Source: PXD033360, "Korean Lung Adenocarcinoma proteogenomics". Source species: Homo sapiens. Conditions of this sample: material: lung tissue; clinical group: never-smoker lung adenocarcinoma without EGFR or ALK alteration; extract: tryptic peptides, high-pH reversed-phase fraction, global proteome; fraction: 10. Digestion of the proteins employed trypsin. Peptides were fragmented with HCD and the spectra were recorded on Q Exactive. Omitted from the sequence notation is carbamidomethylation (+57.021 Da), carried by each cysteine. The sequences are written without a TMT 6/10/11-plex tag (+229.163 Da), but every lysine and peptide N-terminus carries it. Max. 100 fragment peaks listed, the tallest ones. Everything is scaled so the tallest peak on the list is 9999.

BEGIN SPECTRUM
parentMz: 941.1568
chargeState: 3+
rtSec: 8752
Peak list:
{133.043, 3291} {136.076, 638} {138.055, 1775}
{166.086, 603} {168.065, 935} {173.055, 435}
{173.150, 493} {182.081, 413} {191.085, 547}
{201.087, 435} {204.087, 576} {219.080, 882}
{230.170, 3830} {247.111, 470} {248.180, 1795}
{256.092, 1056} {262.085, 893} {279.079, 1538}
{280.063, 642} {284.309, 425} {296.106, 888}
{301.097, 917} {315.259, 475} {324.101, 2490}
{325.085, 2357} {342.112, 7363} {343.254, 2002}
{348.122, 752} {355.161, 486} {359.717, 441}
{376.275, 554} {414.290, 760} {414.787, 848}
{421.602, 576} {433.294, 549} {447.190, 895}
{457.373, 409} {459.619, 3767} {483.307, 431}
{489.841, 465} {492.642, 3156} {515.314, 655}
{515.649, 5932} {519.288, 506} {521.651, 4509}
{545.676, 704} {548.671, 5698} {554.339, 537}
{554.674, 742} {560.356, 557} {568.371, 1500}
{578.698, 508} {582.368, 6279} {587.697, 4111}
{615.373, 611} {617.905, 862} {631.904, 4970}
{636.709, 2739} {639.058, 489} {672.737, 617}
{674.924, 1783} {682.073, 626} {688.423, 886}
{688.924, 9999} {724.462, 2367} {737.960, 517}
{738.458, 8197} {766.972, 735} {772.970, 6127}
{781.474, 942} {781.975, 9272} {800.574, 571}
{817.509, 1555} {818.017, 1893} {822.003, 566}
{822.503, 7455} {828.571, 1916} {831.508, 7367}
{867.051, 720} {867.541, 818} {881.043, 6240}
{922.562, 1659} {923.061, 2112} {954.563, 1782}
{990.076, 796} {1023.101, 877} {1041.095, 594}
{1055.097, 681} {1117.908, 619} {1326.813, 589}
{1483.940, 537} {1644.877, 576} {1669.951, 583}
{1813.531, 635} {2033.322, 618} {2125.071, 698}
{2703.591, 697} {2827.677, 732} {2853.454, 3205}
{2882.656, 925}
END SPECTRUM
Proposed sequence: LAGKPTHVNVSVVM[+15.9949]AEVDGTCY
ID confidence: confident
Modifications: oxidation on M14
Molecular formula: C117[13C]8H203N29[15N]2O38S2
Error: -2.5 ppm
Explained intensity: 53%
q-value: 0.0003
Source protein: Isoform 1 of Immunoglobulin heavy constant alpha 1 (IGHA1, P01876-1)
Protein positions: 332-353
Taxon: Homo sapiens
Measured neutral mass: 2820.449 Da
Matched peaks: 133.043 = immonium C(cam) | 136.076 = immonium Y | 173.055 = internal DG | 182.081 = y1 | 191.085 = internal M[+15.9949]A-CO | 201.087 = internal AE | 219.080 = internal M[+15.9949]A | 230.170 = whole tag | 247.111 = internal VM[+15.9949] | 262.085 = internal TC | 315.259 = a1 | 324.101 = y2-H2O | 342.112 = y2 | 343.254 = b1 | 348.122 = internal M[+15.9949]AE | 414.290 = b2 | 414.787 = b4 2+ | 447.190 = internal VM[+15.9949]AE | 582.368 = b7 2+ | 631.904 = b8 2+ | 688.924 = b9 2+ | 738.458 = b10 2+ | 772.970 = b11-H2O 2+ | 781.975 = b11 2+ | 800.574 = a4 | 822.503 = b12-H2O 2+ | 828.571 = b4 | 831.508 = b12 2+ | 881.043 = b13 2+ | 954.563 = b14 2+ | 990.076 = b15 2+